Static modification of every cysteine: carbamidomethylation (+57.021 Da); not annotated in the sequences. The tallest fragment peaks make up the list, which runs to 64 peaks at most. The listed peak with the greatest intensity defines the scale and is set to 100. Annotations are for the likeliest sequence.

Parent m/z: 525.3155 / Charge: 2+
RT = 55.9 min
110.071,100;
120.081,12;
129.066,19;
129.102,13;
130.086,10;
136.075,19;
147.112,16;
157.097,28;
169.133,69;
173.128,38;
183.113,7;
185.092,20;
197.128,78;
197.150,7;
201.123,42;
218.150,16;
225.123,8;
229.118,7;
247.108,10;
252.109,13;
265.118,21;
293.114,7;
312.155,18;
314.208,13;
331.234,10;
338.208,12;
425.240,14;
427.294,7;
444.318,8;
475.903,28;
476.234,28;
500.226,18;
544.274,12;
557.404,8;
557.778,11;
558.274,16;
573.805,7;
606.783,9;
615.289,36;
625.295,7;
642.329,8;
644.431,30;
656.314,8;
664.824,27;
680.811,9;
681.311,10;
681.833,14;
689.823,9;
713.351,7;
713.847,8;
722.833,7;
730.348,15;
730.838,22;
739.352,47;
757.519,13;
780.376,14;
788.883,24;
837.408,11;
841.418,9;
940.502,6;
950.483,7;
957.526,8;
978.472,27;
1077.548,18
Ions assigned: 147.11 = y1 +K | 218.15 = y2 +A | 331.23 = y3 +I | 444.32 = y4 +I | 557.40 = y5 +I | 644.43 = y6 +S | 757.52 = y7 +L | 293.11 = b2 +EY | 129.10 = y1-H2O | 130.09 = y1-NH3 | 201.12 = y2-NH3 | 314.21 = y3-NH3 | 427.29 = y4-NH3 | 265.12 = a2 | 136.08 = Imm-Y
Proposed sequence: EYLSIIIAK
Probability correct: 99%
Mods: none
Mass error: -0.4 ppm
Matched intensity: 20%
Precursor neutral mass: 1048.616 Da

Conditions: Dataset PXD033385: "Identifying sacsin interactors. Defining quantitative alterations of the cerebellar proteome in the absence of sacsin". The study covers Homo sapiens and Mus musculus. Recorded for this sample: strain: C57BL/6; material: cerebellum; genotype: Sacs knockout; extract: whole tissue lysate (8 M urea); method: Orbitrap Exploris 480. The digest was prepared with trypsin. Fragmentation = HCD.